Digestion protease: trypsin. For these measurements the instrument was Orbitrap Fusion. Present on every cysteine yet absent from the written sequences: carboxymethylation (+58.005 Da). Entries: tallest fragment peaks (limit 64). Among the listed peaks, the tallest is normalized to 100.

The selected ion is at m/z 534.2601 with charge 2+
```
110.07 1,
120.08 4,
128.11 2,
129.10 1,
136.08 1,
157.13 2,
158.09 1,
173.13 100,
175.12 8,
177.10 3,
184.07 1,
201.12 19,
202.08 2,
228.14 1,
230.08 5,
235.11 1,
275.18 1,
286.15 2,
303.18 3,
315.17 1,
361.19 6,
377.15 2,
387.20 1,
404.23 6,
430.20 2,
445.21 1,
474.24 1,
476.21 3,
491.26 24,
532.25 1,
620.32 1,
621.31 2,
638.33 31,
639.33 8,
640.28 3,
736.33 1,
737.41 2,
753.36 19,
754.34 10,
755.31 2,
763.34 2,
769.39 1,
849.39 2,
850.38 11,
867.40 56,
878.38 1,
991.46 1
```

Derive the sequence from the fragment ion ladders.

The uncharged mass of the precursor at m/z 534.2601 (2+) is 1066.506 Da.

y ions in order from the C-terminus, measured from water plus a proton (19.018):
y1 175.12: +156.10 = R
y2 303.18: +128.06 = Q
y3 404.23: +101.05 = T
y4 491.26: +87.03 = S
y5 638.33: +147.07 = F
y6 753.36: +115.03 = D
y7 867.40: +114.04 = N
Remaining mass between the last y ion and MH+: 200.11 = a gap (could be L/I + S, or T + V, in either order)

b ladder, read from the N-terminal end, beginning with a proton (1.007):
b2 201.12: +200.11 = a gap (could be L/I + S, or T + V, in either order)
b3 315.17: +114.05 = N
b4 430.20: +115.03 = D

The steps fix {200.11}NDFSTQR, where a mass stands for residues that they leave open.

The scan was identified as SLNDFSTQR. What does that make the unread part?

200.11: SL, 200.116 by calculation
Peptide mass: 1066.504 Da (calculated).

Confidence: 0.99
Fragment ions: immonium F 120.08, y1-NH3 158.09, a2 173.13, y1 175.12, b2 201.12, int(ND-CO) 202.08, int(LN) 228.14, int(ND) 230.08, int(FS) 235.11, y2-NH3 286.15, y2 303.18, b3 315.17, int(NDF) 377.15, y3-NH3 387.20, y3 404.23, b4 430.20, y4-NH3 474.24, y4 491.26, y5-H2O 620.32, y5-NH3 621.31, y5 638.33, y6-NH3 736.33, y6 753.36, y7-H2O 849.39, y7-NH3 850.38, y7 867.40